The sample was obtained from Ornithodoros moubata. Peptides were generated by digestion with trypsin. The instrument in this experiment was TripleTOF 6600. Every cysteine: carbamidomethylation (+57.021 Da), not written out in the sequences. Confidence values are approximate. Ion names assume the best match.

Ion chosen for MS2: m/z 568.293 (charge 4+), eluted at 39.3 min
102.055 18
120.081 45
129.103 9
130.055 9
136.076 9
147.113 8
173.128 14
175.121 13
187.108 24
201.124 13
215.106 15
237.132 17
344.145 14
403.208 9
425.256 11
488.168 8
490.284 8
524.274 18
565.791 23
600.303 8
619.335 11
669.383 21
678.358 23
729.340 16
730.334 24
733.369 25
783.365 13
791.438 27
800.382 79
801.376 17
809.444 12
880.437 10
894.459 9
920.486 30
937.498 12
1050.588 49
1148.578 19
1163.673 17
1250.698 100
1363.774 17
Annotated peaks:
- 147.113: y1
- 490.284: y4
- 619.335: y5
- 733.369: y6
- 880.437: y7
- 237.132: b2
- 403.208: b7^2+
- 524.274: b9^2+
- 1148.578: b10
- 129.103: y1-H2O
- 565.791: b10-H2O^2+
- 102.055: Imm-E
- 120.081: Imm-F
Putative peptide: VHLFGHNIETLEFNEETLK
Probability: 0.99
Modifications: none | Matched intensity: 27%